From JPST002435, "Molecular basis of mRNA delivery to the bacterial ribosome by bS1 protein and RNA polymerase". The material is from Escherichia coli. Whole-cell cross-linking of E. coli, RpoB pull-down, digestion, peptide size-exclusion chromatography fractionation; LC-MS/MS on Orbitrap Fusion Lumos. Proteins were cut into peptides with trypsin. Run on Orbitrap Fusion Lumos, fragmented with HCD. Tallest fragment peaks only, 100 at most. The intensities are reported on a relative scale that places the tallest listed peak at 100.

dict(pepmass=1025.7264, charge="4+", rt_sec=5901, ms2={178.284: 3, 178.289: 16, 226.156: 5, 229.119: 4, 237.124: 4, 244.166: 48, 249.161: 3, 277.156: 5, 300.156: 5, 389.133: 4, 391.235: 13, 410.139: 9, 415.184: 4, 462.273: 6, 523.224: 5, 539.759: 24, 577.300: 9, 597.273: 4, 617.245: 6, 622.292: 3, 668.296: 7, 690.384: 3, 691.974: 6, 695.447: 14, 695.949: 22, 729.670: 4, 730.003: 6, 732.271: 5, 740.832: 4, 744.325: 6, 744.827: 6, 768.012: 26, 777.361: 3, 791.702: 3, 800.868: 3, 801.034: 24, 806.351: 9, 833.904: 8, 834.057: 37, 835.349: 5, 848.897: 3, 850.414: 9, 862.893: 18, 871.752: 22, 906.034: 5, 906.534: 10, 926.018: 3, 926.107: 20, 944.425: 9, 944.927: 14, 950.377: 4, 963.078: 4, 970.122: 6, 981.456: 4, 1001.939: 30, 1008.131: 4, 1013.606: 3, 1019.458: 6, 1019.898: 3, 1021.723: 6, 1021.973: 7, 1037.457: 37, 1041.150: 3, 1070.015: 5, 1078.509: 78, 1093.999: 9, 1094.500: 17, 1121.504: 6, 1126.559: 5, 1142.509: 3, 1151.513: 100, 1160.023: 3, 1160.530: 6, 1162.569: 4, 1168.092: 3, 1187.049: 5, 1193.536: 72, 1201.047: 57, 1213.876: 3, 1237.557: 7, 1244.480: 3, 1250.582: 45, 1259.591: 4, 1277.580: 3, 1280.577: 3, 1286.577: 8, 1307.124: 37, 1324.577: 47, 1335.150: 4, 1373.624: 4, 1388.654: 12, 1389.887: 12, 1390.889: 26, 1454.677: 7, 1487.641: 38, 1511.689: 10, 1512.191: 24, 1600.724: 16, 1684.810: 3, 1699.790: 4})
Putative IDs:
#1 TYLN(-nh3)GDHVTHPDFMLYDALDVVLYMDPMC(cam)LDAFPK | tentative
What each peak is: 226.156 is y2-H2O, 229.119 is internal-LD, 237.124 is a2, 244.166 is y2, 249.161 is internal-YL-CO, 277.156 is internal-YL, 300.156 is internal-DAL, 389.133 is internal-PMC(cam), 391.235 is y3, 410.139 is internal-YMD, 415.184 is internal-DALD, 462.273 is y4, 523.224 is internal-MLYD, 539.759 is y9++, 577.300 is y5, 597.273 is y10++, 617.245 is internal-PMC(cam)LD, 668.296 is b17+++, 690.384 is y6, 691.974 is b18+++, 729.670 is b19+++, 730.003 is b19+++ isotope, 740.832 is b13++, 744.325 is y12++, 744.827 is y12++ isotope, 768.012 is b20+++, 800.868 is y13++, 801.034 is b21+++, 806.351 is b14++, 834.057 is b22+++, 850.414 is y7, 862.893 is b15++, 871.752 is b23+++, 926.107 is b24+++, 944.425 is b16++, 944.927 is b16++ isotope, 981.456 is y8, 1001.939 is b17++, 1008.131 is b26+++, 1037.457 is b18++, 1078.509 is y9, 1093.999 is b19++, 1094.500 is b19++ isotope, 1121.504 is b10, 1142.509 is b20-H2O++, 1151.513 is b20++, 1193.536 is y10, 1201.047 is b21++, 1250.582 is b22++, 1307.124 is b23++, 1324.577 is y11, 1388.654 is b24++, 1487.641 is y12, 1511.689 is b26++, 1512.191 is b26++ isotope, 1600.724 is y13, 1699.790 is y14